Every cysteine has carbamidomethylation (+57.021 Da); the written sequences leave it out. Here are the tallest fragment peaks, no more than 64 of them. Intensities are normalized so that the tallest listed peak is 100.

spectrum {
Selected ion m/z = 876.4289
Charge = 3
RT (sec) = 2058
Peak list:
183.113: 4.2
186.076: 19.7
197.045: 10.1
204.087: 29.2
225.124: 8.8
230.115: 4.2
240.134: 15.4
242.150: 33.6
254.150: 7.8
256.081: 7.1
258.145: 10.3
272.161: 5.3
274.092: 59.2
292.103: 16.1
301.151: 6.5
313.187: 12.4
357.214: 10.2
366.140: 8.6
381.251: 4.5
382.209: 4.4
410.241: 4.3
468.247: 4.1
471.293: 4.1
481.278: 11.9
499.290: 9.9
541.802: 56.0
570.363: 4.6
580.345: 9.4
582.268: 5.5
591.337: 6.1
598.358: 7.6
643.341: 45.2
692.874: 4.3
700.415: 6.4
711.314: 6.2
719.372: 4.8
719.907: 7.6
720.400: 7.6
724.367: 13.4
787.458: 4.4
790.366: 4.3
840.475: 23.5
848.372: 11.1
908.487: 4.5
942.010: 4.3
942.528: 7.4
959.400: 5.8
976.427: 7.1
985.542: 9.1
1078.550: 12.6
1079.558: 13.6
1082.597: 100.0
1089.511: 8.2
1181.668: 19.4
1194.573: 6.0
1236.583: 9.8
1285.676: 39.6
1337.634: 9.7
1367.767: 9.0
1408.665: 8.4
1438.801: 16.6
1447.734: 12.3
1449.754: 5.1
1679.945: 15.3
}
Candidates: no reliable match
Neutral mass: 2626.265 Da

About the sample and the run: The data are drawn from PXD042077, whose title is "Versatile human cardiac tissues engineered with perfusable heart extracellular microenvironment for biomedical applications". Sample source (organism): Sus scrofa domesticus. Experimental condition: material: decellularized heart extracellular matrix hydrogel. The sample was digested using trypsin. Spectra from Q Exactive HF, fragmentation method HCD.